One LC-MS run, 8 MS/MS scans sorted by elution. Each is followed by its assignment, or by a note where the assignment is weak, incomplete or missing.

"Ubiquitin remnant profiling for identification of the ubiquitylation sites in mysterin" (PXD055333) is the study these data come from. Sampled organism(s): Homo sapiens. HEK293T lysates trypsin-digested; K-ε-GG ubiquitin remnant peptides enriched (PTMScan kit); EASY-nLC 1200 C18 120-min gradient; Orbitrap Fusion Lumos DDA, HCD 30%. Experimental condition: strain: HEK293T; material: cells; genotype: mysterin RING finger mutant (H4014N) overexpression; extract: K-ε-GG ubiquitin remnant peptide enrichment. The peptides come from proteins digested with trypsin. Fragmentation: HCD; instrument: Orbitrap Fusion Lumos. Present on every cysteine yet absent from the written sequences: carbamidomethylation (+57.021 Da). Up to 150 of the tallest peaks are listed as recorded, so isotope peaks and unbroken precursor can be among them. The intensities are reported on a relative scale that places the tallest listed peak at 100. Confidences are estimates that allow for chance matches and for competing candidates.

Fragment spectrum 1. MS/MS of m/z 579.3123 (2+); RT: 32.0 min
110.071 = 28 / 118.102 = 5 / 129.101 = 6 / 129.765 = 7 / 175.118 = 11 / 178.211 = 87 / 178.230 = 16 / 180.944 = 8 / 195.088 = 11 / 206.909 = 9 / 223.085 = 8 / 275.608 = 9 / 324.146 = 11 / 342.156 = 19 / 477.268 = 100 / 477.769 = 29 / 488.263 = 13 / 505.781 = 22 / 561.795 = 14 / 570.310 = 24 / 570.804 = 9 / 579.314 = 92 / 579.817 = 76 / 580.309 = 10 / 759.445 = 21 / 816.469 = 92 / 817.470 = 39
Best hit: FGHGSAK(gg)LAR, probability 99%
Modified residues: a diglycine remnant of ubiquitin on K7 | Molecular formula: C50H80N18O14 | Share of listed intensity explained: 75% | Protein match: ATP-binding cassette sub-family F member 2 (ABCF2, Q9UG63) | Position in protein: 345-354 | Protein's organism: Homo sapiens
Annotated peaks:
ion	m/z
H immonium	110.071
y1	175.118
internal-GH	195.088
b3-H2O	324.146
b3	342.156
y8++	477.268
y8++ isotope	477.769
y9++	505.781
precursor-H2O++	570.310
precursor-NH3++	570.804
precursor++	579.314
precursor++ isotope	579.817
y6	759.445
y7	816.469
y7 isotope	817.470

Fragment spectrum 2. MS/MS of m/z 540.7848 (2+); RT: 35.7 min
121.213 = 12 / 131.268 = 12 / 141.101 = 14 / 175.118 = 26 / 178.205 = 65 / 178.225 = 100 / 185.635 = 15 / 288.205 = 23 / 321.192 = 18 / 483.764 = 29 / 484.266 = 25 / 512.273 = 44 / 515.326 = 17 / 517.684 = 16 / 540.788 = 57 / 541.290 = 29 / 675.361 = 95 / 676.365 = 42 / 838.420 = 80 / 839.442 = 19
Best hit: K(gg)YCQVIR, probability 99%
Modified residues: a diglycine remnant of ubiquitin on K1 | Molecular formula: C46H77N15O13S | Share of listed intensity explained: 38% | Protein match: Large ribosomal subunit protein uL3 (RPL3, P39023) | Position in protein: 155-161 | Protein's organism: Homo sapiens
Annotated peaks:
ion	m/z
y1	175.118
y2	288.205
y4	515.326
y5	675.361
y5 isotope	676.365
y6	838.420

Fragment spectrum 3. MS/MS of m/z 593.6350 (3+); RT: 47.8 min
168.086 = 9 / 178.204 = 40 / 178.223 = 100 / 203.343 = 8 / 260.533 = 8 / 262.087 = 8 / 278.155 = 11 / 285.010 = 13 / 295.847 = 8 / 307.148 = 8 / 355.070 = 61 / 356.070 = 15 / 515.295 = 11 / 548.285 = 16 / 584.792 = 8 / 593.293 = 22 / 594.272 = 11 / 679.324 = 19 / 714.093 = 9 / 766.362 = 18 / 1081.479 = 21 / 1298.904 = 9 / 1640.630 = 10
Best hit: IQTLK(gg)SNNSMAQAMK, probability 90%
Modified residues: a diglycine remnant of ubiquitin on K5 | Molecular formula: C72H127N23O25S2 | Share of listed intensity explained: 19% | Protein match: Charged multivesicular body protein 2a (CHMP2A, O43633) | Position in protein: 90-104 | Protein's organism: Homo sapiens
Annotated peaks:
ion	m/z
y2	278.155
y5	548.285
y6	679.324
y7	766.362
y10	1081.479

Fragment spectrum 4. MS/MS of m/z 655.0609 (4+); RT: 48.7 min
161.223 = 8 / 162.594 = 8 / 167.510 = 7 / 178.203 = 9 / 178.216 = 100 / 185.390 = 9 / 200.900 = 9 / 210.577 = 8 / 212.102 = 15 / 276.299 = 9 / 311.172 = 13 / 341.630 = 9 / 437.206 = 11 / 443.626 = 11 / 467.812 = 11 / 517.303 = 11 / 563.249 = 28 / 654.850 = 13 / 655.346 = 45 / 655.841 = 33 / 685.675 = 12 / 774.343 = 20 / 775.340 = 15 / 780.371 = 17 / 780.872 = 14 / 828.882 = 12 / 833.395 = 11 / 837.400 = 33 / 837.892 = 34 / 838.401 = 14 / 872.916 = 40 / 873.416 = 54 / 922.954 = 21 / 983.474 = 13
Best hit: YQEAAPNVANNTGPHAASCFGAK(gg)K, probability 65% or YQEAAPNVANNTGPHAASCFGAKK(gg), probability 25%
The peaks do not settle the modification site.
Protein match: Catenin delta-1 (CTNND1, O60716) | Position in protein: 600-623 | Protein's organism: Homo sapiens
Annotated peaks, taking the likeliest candidate:
ion	m/z
internal-PN	212.102
internal-PNV	311.172
y4	517.303
b5	563.249
y19+++	685.675
b7	774.343
b7 isotope	775.340
y14++	780.371
y14++ isotope	780.872
y15-NH3++	828.882
y15++	837.400
y16++	872.916
b8	873.416

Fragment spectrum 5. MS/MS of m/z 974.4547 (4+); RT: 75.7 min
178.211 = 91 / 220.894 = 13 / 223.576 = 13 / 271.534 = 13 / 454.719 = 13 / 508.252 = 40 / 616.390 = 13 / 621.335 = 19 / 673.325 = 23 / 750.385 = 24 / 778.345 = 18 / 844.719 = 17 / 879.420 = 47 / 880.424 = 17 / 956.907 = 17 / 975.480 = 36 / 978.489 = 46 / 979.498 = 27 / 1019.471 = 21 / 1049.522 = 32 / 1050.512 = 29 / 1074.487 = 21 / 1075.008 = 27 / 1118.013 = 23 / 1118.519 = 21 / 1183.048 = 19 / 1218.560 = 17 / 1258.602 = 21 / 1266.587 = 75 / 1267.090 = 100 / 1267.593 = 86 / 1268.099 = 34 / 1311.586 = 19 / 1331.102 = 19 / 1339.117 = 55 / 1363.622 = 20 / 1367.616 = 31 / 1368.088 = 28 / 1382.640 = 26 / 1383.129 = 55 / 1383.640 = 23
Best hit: GK(gg)TTEETASISGSPAESSCQVEHSSALAVEELGFER, probability 90%
Modified residues: a diglycine remnant of ubiquitin on K2 | Molecular formula: C160H256N46O65S | Share of listed intensity explained: 55% | Protein match: Ubiquitin carboxyl-terminal hydrolase MINDY-3 (MINDY3, Q9H8M7) | Position in protein: 113-148 | Protein's organism: Homo sapiens
Annotated peaks:
ion	m/z
y4	508.252
y5	621.335
b13-H2O++	673.325
y6	750.385
y23+++	844.719
y7	879.420
y7 isotope	880.424
y8	978.489
y8 isotope	979.498
b9	1019.471
y9	1049.522
y19++	1074.487
y20++	1118.013
y20++ isotope	1118.519
b12-H2O	1258.602
y23++	1266.587
y23++ isotope	1267.090
y23++ 2nd isotope	1267.593
y23++ 3rd isotope	1268.099
b13	1363.622

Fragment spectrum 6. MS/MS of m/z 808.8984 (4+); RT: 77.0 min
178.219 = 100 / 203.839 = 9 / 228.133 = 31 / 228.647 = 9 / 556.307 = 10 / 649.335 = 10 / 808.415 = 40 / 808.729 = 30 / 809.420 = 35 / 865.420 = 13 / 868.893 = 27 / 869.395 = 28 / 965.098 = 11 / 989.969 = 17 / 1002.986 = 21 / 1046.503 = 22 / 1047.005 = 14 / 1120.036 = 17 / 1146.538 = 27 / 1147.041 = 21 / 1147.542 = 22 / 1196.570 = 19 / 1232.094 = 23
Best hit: LNLSASNAAVAELK(gg)PDCCIDDVIHHEVK, probability 60% or something else, probability 40%
Annotated peaks:
ion	m/z
b2	228.133
internal-AELK(gg)	556.307
y5	649.335
y14++	868.893
y14++ isotope	869.395
y15++	989.969
y16++	1046.503
y16++ isotope	1047.005
b20-H2O++	1120.036
y18++	1146.538
y18++ isotope	1147.041
y18++ 2nd isotope	1147.542

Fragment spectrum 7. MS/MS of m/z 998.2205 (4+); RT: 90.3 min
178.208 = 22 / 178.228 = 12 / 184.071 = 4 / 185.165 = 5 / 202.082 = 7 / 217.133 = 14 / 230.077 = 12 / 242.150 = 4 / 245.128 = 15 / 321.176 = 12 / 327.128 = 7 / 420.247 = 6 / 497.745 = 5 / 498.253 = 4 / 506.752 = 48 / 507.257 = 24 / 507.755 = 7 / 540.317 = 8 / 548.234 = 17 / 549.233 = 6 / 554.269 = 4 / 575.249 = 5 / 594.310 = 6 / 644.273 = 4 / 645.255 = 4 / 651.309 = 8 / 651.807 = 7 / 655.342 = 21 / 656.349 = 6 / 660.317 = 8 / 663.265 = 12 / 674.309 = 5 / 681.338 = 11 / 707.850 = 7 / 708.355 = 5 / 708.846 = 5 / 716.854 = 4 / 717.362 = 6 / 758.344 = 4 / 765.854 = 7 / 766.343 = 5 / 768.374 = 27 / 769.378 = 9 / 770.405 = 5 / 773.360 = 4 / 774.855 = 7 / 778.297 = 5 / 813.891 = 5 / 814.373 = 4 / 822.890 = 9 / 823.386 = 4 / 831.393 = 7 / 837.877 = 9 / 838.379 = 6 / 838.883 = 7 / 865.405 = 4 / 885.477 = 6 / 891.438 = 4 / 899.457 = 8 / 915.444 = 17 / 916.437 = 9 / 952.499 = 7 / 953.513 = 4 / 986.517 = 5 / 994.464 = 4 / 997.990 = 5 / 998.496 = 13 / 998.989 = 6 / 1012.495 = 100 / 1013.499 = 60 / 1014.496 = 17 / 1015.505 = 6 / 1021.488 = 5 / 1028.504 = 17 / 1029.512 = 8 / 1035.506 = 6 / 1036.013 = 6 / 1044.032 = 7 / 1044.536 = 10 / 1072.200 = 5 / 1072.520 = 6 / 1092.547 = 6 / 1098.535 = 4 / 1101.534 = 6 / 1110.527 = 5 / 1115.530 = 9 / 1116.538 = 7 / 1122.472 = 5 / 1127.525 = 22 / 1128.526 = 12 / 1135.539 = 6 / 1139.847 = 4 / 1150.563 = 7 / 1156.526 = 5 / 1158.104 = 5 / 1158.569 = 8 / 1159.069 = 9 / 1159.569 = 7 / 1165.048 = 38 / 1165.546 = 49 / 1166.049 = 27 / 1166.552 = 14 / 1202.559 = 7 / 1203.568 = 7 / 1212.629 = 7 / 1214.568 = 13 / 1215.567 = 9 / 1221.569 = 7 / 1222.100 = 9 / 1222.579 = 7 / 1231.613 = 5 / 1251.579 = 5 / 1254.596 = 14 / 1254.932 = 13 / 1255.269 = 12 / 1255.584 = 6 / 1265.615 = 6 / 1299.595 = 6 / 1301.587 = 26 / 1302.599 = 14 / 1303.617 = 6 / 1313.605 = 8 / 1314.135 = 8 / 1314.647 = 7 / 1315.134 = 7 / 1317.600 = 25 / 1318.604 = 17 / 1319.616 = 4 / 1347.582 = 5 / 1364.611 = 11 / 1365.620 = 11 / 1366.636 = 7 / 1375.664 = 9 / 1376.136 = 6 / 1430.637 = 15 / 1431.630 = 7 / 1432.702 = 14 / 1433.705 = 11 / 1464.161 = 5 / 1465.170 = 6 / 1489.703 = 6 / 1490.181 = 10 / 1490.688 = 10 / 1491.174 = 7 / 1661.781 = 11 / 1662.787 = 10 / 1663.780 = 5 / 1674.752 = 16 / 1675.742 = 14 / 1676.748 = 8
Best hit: NDPFTSDPFTKNPSLPSK(gg)LDPFESSDPFSSSSVSSK, probability 99%
Modified residues: a diglycine remnant of ubiquitin on K18 | Molecular formula: C175H261N43O64 | Share of listed intensity explained: 63% | Protein match: Epidermal growth factor receptor substrate 15-like 1 (EPS15L1, Q9UBC2) | Position in protein: 684-719 | Protein's organism: Homo sapiens
Annotated peaks:
ion	m/z
a2	202.082
internal-PF-CO	217.133
b2	230.077
internal-PF	245.128
y3	321.176
b3	327.128
y4	420.247
y10-H2O++	497.745
y10++	506.752
y10++ isotope	507.257
y10++ 2nd isotope	507.755
internal-LPSK(gg)	540.317
internal-PFTSD	548.234
internal-PFTSD isotope	549.233
b5	575.249
y6	594.310
b6-H2O	644.273
b6-NH3	645.255
y13++	651.309
y13++ isotope	651.807
internal-PSK(gg)LD	655.342
internal-PSK(gg)LD isotope	656.349
internal-PFESSD	663.265
b12-NH3++	674.309
y7	681.338
b14-H2O++	765.854
b14-NH3++	766.343
y8	768.374
y8 isotope	769.378
b14++	774.855
b15-NH3++	822.890
b15-NH3++ isotope	823.386
b15++	831.393
y16++	837.877
y16++ isotope	838.379
y16++ 2nd isotope	838.883
y9	915.444
y10	1012.495
y10 isotope	1013.499
y10 2nd isotope	1014.496
y10 3rd isotope	1015.505
b18-H2O++	1035.506
b18-H2O++ isotope	1036.013
b19-NH3++	1092.547
b10	1122.472
y11	1127.525
y11 isotope	1128.526
y21-NH3++	1156.526
b20++	1158.569
b20++ isotope	1159.069
b20++ 2nd isotope	1159.569
y21++	1165.048
y21++ isotope	1165.546
y21++ 2nd isotope	1166.049
y21++ 3rd isotope	1166.552
y12	1214.568
y12 isotope	1215.567
y22++	1221.569
y13	1301.587
y13 isotope	1302.599
b12-NH3	1347.582
b12	1364.611
b12 isotope	1365.620
y14	1430.637
y14 isotope	1431.630
b26++	1489.703
b15	1661.781
b15 isotope	1662.787
b15 2nd isotope	1663.780
y16	1674.752
y16 isotope	1675.742
y16 2nd isotope	1676.748

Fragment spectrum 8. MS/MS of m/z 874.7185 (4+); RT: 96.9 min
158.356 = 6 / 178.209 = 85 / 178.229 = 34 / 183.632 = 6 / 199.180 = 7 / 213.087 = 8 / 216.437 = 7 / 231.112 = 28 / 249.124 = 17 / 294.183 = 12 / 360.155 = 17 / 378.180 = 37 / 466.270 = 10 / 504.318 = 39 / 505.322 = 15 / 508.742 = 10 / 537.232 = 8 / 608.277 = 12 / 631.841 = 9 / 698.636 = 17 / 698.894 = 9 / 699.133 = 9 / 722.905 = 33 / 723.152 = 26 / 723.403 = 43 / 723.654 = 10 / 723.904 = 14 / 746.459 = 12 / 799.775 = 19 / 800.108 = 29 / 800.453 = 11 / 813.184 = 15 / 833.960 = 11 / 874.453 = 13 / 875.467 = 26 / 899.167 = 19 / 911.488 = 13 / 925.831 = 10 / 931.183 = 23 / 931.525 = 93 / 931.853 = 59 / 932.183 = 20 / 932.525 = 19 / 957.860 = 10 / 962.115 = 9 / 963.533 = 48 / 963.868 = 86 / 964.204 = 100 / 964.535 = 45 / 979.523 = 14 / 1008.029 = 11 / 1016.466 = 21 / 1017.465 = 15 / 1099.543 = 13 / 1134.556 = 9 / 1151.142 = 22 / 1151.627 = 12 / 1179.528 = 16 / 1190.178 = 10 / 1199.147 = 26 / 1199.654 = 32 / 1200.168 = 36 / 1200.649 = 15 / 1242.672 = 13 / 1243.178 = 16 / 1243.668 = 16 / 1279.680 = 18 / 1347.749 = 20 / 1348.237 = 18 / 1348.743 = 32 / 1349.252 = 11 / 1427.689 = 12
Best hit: FTFPDPPPLSPPVLGLHGVTFGYQGQK(gg)PLFK, probability 90%
Modified residues: a diglycine remnant of ubiquitin on K27 | Molecular formula: C169H247N39O42 | Share of listed intensity explained: 50% | Protein match: ATP-binding cassette sub-family F member 1 (ABCF1, Q8NE71) | Position in protein: 612-642 | Protein's organism: Homo sapiens
Annotated peaks:
ion	m/z
internal-PD	213.087
b2-H2O	231.112
b2	249.124
y2	294.183
internal-FPD	360.155
b3-H2O	378.180
y7++	466.270
y4	504.318
y4 isotope	505.322
b5	608.277
y10-NH3++	631.841
y5	746.459
y21+++	799.775
y21+++ isotope	800.108
y25+++	931.183
y7	931.525
y7 isotope	932.525
y26+++	963.533
y26+++ isotope	963.868
y26+++ 2nd isotope	964.204
y26+++ 3rd isotope	964.535
b10	1099.543
y21++	1199.147
y21++ isotope	1199.654
y22++	1242.672
y22++ isotope	1243.178
y10	1279.680
y24++	1347.749